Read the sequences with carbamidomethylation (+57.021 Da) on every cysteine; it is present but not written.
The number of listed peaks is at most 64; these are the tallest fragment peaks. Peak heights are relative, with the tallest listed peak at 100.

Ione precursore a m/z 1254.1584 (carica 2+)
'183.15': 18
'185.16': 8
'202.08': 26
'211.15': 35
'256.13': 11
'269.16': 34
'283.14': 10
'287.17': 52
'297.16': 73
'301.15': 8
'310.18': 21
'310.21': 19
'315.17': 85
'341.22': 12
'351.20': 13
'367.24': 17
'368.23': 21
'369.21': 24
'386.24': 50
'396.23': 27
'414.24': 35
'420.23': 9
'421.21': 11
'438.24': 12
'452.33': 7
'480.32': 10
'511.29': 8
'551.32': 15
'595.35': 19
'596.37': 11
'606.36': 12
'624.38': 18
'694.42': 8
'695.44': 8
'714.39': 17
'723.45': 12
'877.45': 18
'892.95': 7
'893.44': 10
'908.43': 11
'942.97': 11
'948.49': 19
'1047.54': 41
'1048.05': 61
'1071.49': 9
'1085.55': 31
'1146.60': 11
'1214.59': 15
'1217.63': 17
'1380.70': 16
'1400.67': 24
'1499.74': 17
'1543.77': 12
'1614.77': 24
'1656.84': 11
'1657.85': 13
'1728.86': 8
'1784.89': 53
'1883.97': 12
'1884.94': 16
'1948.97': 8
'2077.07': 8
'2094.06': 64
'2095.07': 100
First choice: GGSLVPLVGIDVWEHAYYLQYK (99%)
Modifications: none | Mass error: +5.0 ppm | Share of listed intensity explained: 76%
Ion assignments:
m/z 183.15: int. PL-CO
m/z 202.08: b3
m/z 211.15: int. PL
m/z 287.17: a4
m/z 297.16: b4-H2O
m/z 310.18: y2
m/z 310.21: int. LVP
m/z 315.17: b4
m/z 367.24: int. PLVG
m/z 386.24: a5
m/z 396.23: b5-H2O
m/z 414.24: b5
m/z 420.23: y3-H2O
m/z 421.21: y3-NH3
m/z 438.24: y3
m/z 480.32: int. PLVGI
m/z 511.29: b6
m/z 551.32: y4
m/z 595.35: int. PLVGID
m/z 606.36: b7-H2O
m/z 624.38: b7
m/z 714.39: y5
m/z 723.45: b8
m/z 877.45: y6
m/z 892.95: y14²⁺
m/z 948.49: y7
m/z 1047.54: y17²⁺
m/z 1048.05: y17²⁺ M+1
m/z 1085.55: y8
m/z 1214.59: y9
m/z 1400.67: y10
m/z 1499.74: y11
m/z 1614.77: y12
m/z 1784.89: y14
m/z 2077.07: y17-NH3
m/z 2094.06: y17
m/z 2095.07: y17 M+1

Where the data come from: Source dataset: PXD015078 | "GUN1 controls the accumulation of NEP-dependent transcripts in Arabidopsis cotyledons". Sample origin: Arabidopsis thaliana. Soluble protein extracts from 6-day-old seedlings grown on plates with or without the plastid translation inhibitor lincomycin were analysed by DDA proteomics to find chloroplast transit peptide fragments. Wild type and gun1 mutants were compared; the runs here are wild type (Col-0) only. Sample details: strain: Col-0; genotype: wild type; material: seedlings (cotyledons); treatment: lincomycin; time: 6 days after sowing; extract: soluble protein fraction. Proteins were subjected to digestion with trypsin. The instrument in this experiment was Q Exactive.